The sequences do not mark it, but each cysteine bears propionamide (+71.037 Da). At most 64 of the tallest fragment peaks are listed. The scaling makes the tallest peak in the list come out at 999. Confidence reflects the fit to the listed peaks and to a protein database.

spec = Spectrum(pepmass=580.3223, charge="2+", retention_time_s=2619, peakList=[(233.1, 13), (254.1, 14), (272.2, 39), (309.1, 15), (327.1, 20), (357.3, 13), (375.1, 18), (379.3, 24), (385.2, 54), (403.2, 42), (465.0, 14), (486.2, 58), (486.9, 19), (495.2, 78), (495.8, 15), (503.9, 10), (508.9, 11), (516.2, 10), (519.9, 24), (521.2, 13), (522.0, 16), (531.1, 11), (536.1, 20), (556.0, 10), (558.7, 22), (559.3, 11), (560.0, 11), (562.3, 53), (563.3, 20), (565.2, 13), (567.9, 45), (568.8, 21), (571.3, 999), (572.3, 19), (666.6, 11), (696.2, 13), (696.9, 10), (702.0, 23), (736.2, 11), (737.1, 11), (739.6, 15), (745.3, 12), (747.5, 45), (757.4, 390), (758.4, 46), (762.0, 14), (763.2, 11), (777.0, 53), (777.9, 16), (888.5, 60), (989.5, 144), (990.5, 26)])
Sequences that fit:
1. VATMPTILGEK (confident, 99%)
PTMs: none | Intensity explained: 71% | Backbone bonds with an ion: 3 of 10 | Neutral mass: 1158.630 Da
Assignments:
- b3, 272.2
- y7(2+), 379.3
- b4-H2O, 385.2
- b4, 403.2
- y9(2+), 495.2
- p-H2O(2+), 571.3
- y7, 757.4
- y7 isotope, 758.4
- y8, 888.5
- y9, 989.5
- y9 isotope, 990.5

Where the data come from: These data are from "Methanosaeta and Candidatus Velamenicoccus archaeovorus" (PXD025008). Proteins were subjected to digestion with trypsin. Acquired on LTQ Orbitrap Velos with CID. The fragment scans are low resolution (about ±0.5 m/z).